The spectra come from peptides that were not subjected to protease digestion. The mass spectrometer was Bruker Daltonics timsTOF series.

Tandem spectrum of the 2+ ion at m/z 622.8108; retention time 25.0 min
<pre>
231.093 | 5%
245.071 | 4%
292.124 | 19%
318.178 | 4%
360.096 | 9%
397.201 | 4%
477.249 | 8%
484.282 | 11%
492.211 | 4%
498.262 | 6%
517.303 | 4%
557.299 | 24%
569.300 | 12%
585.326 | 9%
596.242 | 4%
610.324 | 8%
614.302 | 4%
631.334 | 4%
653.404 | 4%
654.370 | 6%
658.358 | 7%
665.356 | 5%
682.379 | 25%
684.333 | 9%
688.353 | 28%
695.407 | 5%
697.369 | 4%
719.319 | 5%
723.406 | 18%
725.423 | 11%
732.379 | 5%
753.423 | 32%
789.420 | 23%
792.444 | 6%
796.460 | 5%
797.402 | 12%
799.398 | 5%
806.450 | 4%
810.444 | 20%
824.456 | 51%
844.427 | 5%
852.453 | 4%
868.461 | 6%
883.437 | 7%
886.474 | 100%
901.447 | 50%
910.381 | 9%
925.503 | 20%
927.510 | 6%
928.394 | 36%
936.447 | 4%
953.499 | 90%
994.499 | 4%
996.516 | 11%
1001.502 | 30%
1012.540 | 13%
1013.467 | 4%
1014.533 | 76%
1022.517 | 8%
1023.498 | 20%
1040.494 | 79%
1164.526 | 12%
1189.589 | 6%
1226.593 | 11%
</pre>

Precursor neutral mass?
It comes to 1243.607 Da, via (m/z − 1.00728) × 2.

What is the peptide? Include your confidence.
TELGRPVAESW - 99%

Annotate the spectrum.
231.093: b2, 292.124: y2, 397.201: internal PVAE, 477.249: b9^2+, 492.211: y4, 557.299: b5, 614.302: p-17^2+, 725.423: a7, 753.423: b7, 796.460: a8, 806.450: b8-18, 824.456: b8, 844.427: y7, 883.437: y8-18, 901.447: y8, 925.503: a9, 953.499: b9, 996.516: y9-18, 1014.533: y9, 1022.517: b10-18, 1023.498: b10-17

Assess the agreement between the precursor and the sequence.
The deviation from the calculated m/z of 622.8171 is -10.2 ppm.

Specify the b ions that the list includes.
b2, b5, b7, b8 and b9.